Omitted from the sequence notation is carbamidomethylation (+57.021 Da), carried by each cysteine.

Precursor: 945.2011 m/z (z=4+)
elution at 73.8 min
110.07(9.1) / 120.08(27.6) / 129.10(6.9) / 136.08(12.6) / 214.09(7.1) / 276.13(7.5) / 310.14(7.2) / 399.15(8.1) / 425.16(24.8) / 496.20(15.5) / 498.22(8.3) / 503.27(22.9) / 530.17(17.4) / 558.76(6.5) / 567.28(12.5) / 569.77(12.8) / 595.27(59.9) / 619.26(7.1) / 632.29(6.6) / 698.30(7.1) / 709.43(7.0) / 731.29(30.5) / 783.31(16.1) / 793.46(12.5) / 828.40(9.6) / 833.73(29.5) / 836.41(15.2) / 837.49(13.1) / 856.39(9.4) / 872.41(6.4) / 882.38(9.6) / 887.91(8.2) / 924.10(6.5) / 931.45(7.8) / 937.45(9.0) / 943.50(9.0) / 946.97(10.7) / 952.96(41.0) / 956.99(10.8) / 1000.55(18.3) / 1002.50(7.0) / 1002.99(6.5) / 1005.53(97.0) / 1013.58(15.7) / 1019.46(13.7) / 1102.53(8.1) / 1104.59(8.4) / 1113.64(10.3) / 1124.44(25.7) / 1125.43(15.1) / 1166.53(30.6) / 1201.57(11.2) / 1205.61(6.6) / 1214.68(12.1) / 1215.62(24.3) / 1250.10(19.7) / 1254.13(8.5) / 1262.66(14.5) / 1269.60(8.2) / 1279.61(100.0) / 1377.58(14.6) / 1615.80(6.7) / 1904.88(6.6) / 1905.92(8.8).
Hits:
1. GTNVM[Oxidation]VTHYFLPPDDAVPSDDDLGTVPDYNQLKK: 0.90
Mass error: -3.4 ppm
Explained intensity: 62%
Bonds covered: 11 of 33
Organism: Homo sapiens
Peak identities: 793.46 y6, 1005.53 y8, 503.27 y8^2, 1104.59 y9, 1262.66 y11, 952.96 y17^2, 1002.50 y18^2, 1201.57 y22^2, 1250.10 y23^2, 833.73 y23^3, 856.39 b8, 1019.46 b9, 1166.53 b10, 1279.61 b11, 887.91 b16^2, 937.45 b17^2, 129.10 y1-18, 1102.53 b10-64, 828.40 a8, 310.14 int(PPD), 399.15 int(PDDA), 425.16 int(PPDD), 496.20 int(PPDDA), 498.22 int(PDDAV), 530.17 int(PSDDD), 595.27 int(PPDDAV), 110.07 imm. H, 120.08 imm. F, 136.08 imm. Y

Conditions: The material is from Homo sapiens. The sample: extract: whole proteome; method: triplex SILAC (light/medium/heavy), basic reversed-phase fractionation, Q Exactive; silac mix: light lenalidomide 1 uM, medium lenalidomide 10 uM, heavy DMSO; fraction: 09. Enzymatic digestion was performed using trypsin. Precursor fragmentation: HCD.